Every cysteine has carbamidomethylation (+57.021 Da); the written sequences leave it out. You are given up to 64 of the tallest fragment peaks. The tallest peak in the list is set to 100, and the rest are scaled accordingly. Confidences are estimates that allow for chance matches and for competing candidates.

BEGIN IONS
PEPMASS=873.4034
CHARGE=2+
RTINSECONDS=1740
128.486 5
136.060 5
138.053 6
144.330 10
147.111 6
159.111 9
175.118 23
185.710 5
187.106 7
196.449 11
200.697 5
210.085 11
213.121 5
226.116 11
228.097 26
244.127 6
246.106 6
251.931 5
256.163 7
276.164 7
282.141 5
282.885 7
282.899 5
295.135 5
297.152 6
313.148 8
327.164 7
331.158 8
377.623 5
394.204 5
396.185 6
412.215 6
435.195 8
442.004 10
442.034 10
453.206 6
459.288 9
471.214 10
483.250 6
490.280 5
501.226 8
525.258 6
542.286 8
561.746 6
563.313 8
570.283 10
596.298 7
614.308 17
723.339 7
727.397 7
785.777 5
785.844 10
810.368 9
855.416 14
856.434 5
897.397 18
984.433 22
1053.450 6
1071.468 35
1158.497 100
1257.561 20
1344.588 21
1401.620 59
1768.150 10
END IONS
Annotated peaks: SV-CO internal at 159.111, y1+ at 175.118, SV internal at 187.106, SVG-H2O internal at 226.116, b3-H2O+ at 228.097, SVG internal at 244.127, b3+ at 246.106, y2+ at 276.164, b4-H2O+ at 327.164, SSVG internal at 331.158, b6-H2O+ at 471.214, y5+ at 563.313, b7-H2O+ at 570.283, y6+ at 723.339, y16-NH3++ at 785.844, y7+ at 810.368, y8+ at 897.397, y9+ at 984.433, y10-H2O+ at 1053.450, y10+ at 1071.468, y11+ at 1158.497, y12+ at 1257.561, y13+ at 1344.588, y14+ at 1401.620
Top candidate: ASSVGSVSSSSSCSSITR [very high, 99%]
Mods: only the fixed ones | Chemical formula: C66H116N22O31S | Precursor error: +1.4 ppm | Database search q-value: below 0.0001 | Order not fixed by the main ion series: A1-S3, S14-I16

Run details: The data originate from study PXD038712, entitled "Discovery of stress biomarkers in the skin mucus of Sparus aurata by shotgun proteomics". Derived from Sparus aurata. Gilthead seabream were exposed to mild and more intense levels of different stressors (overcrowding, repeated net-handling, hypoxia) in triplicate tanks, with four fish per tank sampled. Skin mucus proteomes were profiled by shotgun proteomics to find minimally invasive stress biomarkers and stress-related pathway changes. The sample: material: skin mucus; treatment: hypoxia. Proteins were proteolysed with trypsin. Analysis was carried out on Q Exactive.